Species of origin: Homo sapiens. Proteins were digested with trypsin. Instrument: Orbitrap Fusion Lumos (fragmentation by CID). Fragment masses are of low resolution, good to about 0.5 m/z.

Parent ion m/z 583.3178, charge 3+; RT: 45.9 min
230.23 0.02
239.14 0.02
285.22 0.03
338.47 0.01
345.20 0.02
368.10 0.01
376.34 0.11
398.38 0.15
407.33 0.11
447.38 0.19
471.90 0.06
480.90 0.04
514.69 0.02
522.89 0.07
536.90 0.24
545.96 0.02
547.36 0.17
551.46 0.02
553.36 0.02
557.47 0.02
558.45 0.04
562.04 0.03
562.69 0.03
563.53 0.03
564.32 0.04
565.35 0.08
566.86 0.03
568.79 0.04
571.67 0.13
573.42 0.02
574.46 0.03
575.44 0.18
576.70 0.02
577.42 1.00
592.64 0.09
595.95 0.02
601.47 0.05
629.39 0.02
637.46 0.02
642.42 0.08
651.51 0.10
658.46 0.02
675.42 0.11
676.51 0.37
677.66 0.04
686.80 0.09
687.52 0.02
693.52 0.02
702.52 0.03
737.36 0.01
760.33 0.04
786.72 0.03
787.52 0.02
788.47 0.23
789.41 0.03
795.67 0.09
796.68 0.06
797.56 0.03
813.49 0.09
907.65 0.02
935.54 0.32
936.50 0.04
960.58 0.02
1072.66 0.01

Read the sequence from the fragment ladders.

The precursor's neutral mass is 1746.932 Da, given m/z 583.3178 and charge 3+.

With water plus a proton (19.018) as the starting point, the y ladder from the C-terminus reads:
y1 376.34: +357.32 = K(+229.16)
y2 447.38: +71.04 = A
y3 575.44: +128.06 = Q
y4 676.51: +101.07 = T
y5 813.49: +136.98 = H
y6 960.58: +147.09 = F
Going from the last y ion to the whole peptide (MH+): 787.36 = an unresolved gap

b-ion series, N-terminus onward, starting at 1.007 (a proton):
b1 345.20: +344.19 = D with the terminal +229.16
b3 547.36: +202.16 = a gap, perhaps A + M, or D + S, or T + T
b4 675.42: +128.06 = Q
b5 788.47: +113.05 = L/I
b6 935.54: +147.07 = F
b7 1072.66: +137.12 = H

Combined: (+229.16)-D[202.16 Da]QLFHTQAK(+229.16). These steps give only the mass of each gap. L stands for leucine or isoleucine, which have the same mass.

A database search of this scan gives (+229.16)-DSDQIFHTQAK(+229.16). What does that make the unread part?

The gap of 202.16 is SD, calculated 202.059.
Total: 1746.931 Da calculated, 1746.932 Da from the precursor.

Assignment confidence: 99%
Fragment annotation:
m/z 345.20: b1
m/z 376.34: y1
m/z 398.38: y5-18^2+
m/z 407.33: y5^2+
m/z 447.38: y2
m/z 471.90: y6-18^2+
m/z 480.90: y6^2+
m/z 536.90: b7^2+
m/z 547.36: b3
m/z 557.47: y3-18
m/z 558.45: y3-17
m/z 575.44: y3
m/z 577.42: prec-18^3+
m/z 592.64: y8-18^2+
m/z 601.47: y8^2+
m/z 642.42: b9-18^2+
m/z 651.51: b9^2+
m/z 675.42: b4
m/z 676.51: y4
m/z 677.66: y4 M+1
m/z 686.80: b10^2+
m/z 702.52: y10^2+
m/z 788.47: b5
m/z 789.41: b5 M+1
m/z 813.49: y5
m/z 935.54: b6
m/z 936.50: b6 M+1
m/z 960.58: y6
m/z 1072.66: b7